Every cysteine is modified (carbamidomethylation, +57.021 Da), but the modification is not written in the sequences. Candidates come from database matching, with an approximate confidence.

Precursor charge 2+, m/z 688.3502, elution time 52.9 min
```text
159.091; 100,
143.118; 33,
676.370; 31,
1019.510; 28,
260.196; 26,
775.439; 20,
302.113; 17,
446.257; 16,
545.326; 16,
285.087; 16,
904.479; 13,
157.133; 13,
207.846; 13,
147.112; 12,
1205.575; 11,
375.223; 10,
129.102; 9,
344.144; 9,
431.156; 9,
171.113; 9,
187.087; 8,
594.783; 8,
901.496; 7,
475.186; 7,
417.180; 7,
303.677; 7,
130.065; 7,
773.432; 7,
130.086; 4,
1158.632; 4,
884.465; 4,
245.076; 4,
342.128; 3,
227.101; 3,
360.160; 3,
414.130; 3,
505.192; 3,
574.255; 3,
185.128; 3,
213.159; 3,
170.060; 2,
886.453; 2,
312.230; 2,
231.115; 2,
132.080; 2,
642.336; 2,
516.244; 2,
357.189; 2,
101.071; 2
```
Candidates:
1. GLWDEVMVADLK: near certain
PTMs: none
Chemical formula: C62H98N14O19S
Calculated monoisotopic mass: 1374.6853 Da
Intensity explained: 77%
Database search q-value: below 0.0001
Measured neutral mass: 1374.686 Da
Order not shown by the fragments: G1-L2
Peaks accounted for: {"129.102": "y1-18", "130.086": "y1-17", "143.118": "a2", "147.112": "y1", "159.091": "immonium W", "171.113": "b2", "231.115": "internal-VM", "245.076": "internal-DE", "260.196": "y2", "302.113": "internal-WD", "344.144": "internal-DEV", "357.189": "b3", "360.160": "internal-EVM", "375.223": "y3", "417.180": "internal-MVAD", "431.156": "internal-WDE", "446.257": "y4", "475.186": "internal-DEVM", "545.326": "y5", "594.783": "y10-17^2+", "676.370": "y6", "775.439": "y7", "904.479": "y8", "1019.510": "y9", "1205.575": "y10"}

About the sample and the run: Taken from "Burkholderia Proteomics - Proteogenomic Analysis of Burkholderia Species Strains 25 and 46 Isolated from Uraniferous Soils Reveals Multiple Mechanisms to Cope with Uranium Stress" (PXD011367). Taxon: Burkholderia sp. H5.7(2011). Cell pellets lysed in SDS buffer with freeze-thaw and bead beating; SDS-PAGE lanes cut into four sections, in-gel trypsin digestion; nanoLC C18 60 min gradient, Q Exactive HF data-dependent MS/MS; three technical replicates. The sample: strain: SRS-46; genome: SAMN08567954; material: cells; treatment: untreated (no uranium); dose: 0 µM uranium; time: 1 day; medium: 4 M medium with 0.04% yeast extract. Digestion was done with trypsin.